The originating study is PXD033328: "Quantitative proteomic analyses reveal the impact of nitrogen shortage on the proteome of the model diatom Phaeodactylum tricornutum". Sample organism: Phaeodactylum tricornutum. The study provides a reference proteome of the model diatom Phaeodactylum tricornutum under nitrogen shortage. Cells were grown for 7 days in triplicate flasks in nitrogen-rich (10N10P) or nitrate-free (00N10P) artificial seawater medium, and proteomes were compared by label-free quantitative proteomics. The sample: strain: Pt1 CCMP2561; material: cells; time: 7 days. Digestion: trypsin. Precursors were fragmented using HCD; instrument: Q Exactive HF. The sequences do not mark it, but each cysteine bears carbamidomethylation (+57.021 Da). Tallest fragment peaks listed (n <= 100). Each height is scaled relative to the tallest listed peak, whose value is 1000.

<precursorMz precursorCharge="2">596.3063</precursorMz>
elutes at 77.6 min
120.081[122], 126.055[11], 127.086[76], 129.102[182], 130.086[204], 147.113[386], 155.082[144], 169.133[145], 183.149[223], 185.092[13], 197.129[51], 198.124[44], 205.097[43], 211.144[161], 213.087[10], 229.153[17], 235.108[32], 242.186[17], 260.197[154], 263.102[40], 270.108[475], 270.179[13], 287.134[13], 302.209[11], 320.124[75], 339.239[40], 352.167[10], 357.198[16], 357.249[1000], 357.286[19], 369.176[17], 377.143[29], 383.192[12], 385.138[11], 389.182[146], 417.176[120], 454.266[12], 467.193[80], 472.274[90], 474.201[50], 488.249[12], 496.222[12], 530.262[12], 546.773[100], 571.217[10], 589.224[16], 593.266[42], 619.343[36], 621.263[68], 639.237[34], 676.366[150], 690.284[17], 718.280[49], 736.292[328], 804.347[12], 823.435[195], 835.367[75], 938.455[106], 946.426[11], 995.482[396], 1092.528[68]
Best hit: VPGDFGFDPLK
Assignment confidence: very high
Chemical formula: C57H82N12O16
Calculated monoisotopic mass: 1190.5972 Da
Error: +0.7 ppm
Explained intensity: 86%
Protein match: Uncharacterized protein (PTTT1_LOCUS15981, A0A8J9SJA6)
Species: Phaeodactylum tricornutum
Order not shown by the fragments: none
Fragment assignments: 120.081 is imm F, 127.086 is int. PG-CO, 129.102 is y_1-H2O+, 130.086 is y_1-NH3+, 147.113 is y_1+, 155.082 is int. PG, 169.133 is a_2+, 183.149 is int. PL-CO, 185.092 is int. DP-CO, 197.129 is b_2+, 205.097 is int. FG, 211.144 is int. PL, 213.087 is int. DP, 235.108 is int. DF-CO, 242.186 is y_2-H2O+, 260.197 is y_2+, 263.102 is int. DF, 270.108 is int. PGD, 320.124 is int. GDF, 339.239 is y_3-H2O+, 352.167 is int. FGF, 357.249 is y_3+, 369.176 is b_4+, 377.143 is int. GDFG, 417.176 is int. PGDF, 454.266 is y_4-H2O+, 467.193 is int. DFGF, 472.274 is y_4+, 474.201 is int. PGDFG, 546.773 is y_10++, 619.343 is y_5+, 621.263 is int. PGDFGF, 676.366 is y_6+, 823.435 is y_7+, 835.367 is b_8+, 938.455 is y_8+, 995.482 is y_9+, 1092.528 is y_10+